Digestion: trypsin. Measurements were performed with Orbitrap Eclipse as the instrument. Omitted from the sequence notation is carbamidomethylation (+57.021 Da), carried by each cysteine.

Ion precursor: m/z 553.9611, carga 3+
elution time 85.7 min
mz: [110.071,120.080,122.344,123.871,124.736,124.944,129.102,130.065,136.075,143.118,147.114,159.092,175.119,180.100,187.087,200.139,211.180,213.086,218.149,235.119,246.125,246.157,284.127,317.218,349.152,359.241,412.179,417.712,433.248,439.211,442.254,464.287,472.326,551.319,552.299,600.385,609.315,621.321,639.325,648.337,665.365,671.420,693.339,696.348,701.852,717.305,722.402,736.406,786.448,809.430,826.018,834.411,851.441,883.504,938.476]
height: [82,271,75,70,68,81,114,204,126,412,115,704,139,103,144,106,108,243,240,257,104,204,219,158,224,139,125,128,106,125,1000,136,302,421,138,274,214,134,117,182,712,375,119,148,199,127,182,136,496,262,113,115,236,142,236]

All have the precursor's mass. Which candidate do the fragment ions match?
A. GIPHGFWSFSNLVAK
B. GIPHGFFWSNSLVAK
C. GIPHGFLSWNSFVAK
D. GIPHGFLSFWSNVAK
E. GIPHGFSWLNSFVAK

C. b and y ions matched: 5 for A, 4 for B, 11 for C, 8 for D and 8 for E.

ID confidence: confident
What each peak is: 147.114 y1, 218.149 y2, 317.218 y3, 464.287 y4, 551.319 y5, 665.365 y6, 851.441 y7, 938.476 y8, 609.315 b6, 722.402 b7, 809.430 b8, 129.102 y1-H2O, 200.139 y2-H2O, 648.337 y6-NH3, 834.411 y7-NH3, 417.712 y7-NH3++, 143.118 a2, 235.119 PH internal, 349.152 NSF internal, 439.211 PHGF internal, 639.325 PHGFLS internal, 110.071 H immonium, 120.080 F immonium, 159.092 W immonium